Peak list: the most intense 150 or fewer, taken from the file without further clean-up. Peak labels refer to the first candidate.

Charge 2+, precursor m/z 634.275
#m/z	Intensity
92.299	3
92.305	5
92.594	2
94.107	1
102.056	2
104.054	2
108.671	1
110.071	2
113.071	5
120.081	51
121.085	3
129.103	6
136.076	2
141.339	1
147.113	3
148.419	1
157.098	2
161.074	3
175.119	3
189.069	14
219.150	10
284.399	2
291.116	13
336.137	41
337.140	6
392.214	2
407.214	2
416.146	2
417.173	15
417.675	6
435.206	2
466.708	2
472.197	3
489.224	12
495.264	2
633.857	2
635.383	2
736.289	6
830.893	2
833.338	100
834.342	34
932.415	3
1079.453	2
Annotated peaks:
y1 +R 175.12
y4 +PGC[+57.0215] 489.22
y6 +SC[+57.0215] 736.29
y7 +P 833.34
y7^2 417.17
y8 +V 932.42
y8^2 466.71
b2 +GM 189.07
b3 +F 336.14
b4 +V 435.21
y4-NH3 472.20
a2 161.07
a4 407.21
M immonium 104.05
F immonium 120.08
F immonium+i 121.09
b3+i 337.14
y7^2+i 417.68
y7+i 834.34
Possible identities: {"GMFVPSC[+57.0215]PGC[+57.0215]R": 0.99}
Modified residues: carbamidomethylation on C7 and carbamidomethylation on C10 | Monoisotopic mass: 1266.5308 Da | Matched intensity: 80% | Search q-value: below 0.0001 | Protein: Natural resistance-associated macrophage protein 2 (Slc11a2, P49282) | Location: 239-249 | Precursor neutral mass: 1266.535 Da

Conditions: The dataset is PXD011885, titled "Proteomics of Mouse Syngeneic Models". The sample comes from Mus musculus. Sample details: strain: CT26; tumor type: colorectal cancer; extract: membrane-enriched fraction. Proteins were digested with trypsin. Spectra from Q Exactive, fragmentation method HCD.